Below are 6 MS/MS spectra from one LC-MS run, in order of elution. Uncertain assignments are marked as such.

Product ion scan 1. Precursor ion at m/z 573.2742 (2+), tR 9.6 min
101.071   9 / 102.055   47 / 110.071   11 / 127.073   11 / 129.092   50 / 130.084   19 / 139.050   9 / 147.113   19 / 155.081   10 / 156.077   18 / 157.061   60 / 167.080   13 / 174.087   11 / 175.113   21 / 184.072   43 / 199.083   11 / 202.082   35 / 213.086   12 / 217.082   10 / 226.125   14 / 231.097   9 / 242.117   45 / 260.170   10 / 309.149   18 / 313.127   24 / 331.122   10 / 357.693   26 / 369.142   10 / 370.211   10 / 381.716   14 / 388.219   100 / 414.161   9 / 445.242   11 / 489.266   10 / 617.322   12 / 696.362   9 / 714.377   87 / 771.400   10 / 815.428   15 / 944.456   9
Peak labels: y4 388.22; y8 714.38; Imm-E 102.06; b2-H2O 184.07; b2 202.08; y8²⁺ 357.69; y1 147.11; y1-NH3 130.08; y9 815.43; ET-H2O internal 213.09; y7 617.32; a2 174.09; y4-H2O 370.21; PG internal 155.08; b3 331.12; SE internal 217.08; y5 489.27; y8-H2O 696.36; ET internal 231.10; b4-H2O 414.16
Peptide: [Carbamidomethyl]-GSETPGATPGSK
ID confidence: 0.75
Runners-up: another sequence or form 0.25

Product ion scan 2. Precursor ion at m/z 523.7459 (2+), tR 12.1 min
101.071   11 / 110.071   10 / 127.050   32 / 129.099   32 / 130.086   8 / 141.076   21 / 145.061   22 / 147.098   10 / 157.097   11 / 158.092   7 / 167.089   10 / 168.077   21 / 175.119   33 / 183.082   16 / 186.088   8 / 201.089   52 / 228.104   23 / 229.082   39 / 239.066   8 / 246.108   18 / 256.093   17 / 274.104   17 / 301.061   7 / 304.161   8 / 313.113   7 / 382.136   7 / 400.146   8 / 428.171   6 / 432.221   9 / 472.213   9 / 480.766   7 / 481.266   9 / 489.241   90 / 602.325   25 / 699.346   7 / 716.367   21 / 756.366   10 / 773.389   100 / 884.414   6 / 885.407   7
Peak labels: y7 773.39; y4 489.24; y1 175.12; y5 602.33; a1 145.06; y6 716.37; a2 246.11; b2 274.10; b2-H2O 256.09; Imm-Q 101.07; y7-NH3 756.37; y3 432.22; y4-NH3 472.21; y2 304.16; GQ internal 186.09; y1-NH3 158.09; b3-H2O 313.11; y6-NH3 699.35
Peptide: [Carbamidomethyl]-DTGNIGQER
ID confidence: 0.65
Runners-up: D[Carbamidomethyl]TGNIGQER 0.05; another sequence or form 0.30
These differ only in where the modification sits.

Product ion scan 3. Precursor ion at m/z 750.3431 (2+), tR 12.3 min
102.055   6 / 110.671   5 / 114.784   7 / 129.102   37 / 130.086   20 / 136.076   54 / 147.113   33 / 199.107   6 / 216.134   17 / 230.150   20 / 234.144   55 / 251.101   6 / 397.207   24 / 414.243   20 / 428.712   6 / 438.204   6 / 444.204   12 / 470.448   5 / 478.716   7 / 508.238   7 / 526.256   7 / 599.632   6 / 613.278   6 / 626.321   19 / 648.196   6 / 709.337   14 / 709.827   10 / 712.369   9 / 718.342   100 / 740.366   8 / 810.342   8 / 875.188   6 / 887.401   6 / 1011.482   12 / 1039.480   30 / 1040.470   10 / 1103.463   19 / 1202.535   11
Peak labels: prec-CH4SO²⁺ 718.34; y2 234.14; Imm-Y 136.08; y1-H2O 129.10; y1 147.11; b9-CH4SO 1039.48; y3 397.21; y1-NH3 130.09; a2 230.15; b3 414.24; b9 1103.46; b5 626.32; y2-H2O 216.13; b7²⁺ 444.20; b10-CH4SO 1202.54; a6 712.37; b6 740.37; y4 526.26; y4-H2O 508.24; b8-H2O²⁺ 478.72; b7 887.40; y5 613.28; Imm-E 102.06; YS internal 251.10
Peptide: [Carbamidomethyl]-SIRPDNM[Oxidation]SEYSK
ID confidence: 0.70
Runners-up: another sequence or form 0.30

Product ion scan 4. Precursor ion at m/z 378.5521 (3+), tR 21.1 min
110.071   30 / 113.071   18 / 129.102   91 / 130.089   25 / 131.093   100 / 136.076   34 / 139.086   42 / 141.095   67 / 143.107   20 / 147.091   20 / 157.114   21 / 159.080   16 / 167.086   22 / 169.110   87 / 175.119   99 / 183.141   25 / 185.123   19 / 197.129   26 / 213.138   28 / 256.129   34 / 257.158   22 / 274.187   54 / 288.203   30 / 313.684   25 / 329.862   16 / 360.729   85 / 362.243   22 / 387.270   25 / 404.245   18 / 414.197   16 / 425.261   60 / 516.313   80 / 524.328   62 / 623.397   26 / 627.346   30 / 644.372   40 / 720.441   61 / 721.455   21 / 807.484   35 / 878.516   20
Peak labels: y1 175.12; y6²⁺ 360.73; y4 524.33; y3 425.26; y7 807.48; b2 256.13; y2 288.20; Imm-H 110.07; y5 623.40; y8 878.52; y7²⁺ 404.25; b4 414.20
Peptide: [Carbamidomethyl]-TPASPVVHIR
ID confidence: 0.65
Runners-up: another sequence or form 0.35

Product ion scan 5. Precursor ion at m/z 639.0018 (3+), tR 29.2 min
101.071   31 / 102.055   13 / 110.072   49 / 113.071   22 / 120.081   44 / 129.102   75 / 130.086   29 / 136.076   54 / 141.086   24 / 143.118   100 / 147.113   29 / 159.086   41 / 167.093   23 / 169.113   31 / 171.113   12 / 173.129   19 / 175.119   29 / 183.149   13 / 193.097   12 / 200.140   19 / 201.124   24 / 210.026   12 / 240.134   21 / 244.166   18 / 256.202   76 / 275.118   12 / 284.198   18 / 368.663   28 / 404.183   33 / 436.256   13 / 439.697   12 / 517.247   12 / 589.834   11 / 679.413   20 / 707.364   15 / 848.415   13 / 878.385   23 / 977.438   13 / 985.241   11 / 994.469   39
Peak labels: y1-H2O 129.10; Imm-H 110.07; b8²⁺ 404.18; y1-NH3 130.09; y1 147.11; b7²⁺ 368.66; b9 878.39; a1 167.09; APA internal 240.13; y7 679.41; y2 244.17; PPGAI internal 436.26; b9²⁺ 439.70
Peptide: [Carbamidomethyl]-HGGVC[Carbamidomethyl]APAAVATSPPGAIPK
ID confidence: 0.25
Runners-up: H[Carbamidomethyl]GGVC[Carbamidomethyl]APAAVATSPPGAIPK 0.10; another sequence or form 0.65
These differ only in where the modification sits.

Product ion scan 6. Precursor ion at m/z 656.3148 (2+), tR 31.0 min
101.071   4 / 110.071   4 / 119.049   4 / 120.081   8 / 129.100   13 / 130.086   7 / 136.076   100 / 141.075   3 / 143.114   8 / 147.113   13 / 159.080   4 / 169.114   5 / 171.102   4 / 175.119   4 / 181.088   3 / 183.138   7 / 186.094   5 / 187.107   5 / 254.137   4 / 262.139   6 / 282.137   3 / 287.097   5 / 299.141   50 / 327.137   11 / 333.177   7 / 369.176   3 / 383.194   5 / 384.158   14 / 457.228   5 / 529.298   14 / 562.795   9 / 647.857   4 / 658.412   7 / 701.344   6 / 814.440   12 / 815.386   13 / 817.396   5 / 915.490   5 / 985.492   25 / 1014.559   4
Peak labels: Imm-Y 136.08; a2 299.14; y9 985.49; b3 384.16; y5 529.30; y7 815.39; y1 147.11; b2 327.14; y3 333.18; y1-NH3 130.09; y6 701.34; y2 262.14; PVAD internal 383.19; ND[Carbamidomethyl] internal 287.10; D[Carbamidomethyl]PV internal 369.18
Peptide: YYGIND[Carbamidomethyl]PVADK
ID confidence: 0.90
Runners-up: none
Modifications: carbamidomethylation on D6 | Monoisotopic mass: 1310.6143 Da | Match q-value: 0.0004

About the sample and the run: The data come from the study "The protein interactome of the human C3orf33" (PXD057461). Species: Homo sapiens. The study maps the protein interaction partners of the poorly characterised human protein C3orf33. U2OS cells stably expressing C3orf33 with an N-terminal or C-terminal 3xFlag tag were used for anti-Flag affinity purification followed by mass spectrometry. Protein digestion was performed with trypsin. Spectrometer: Q Exactive.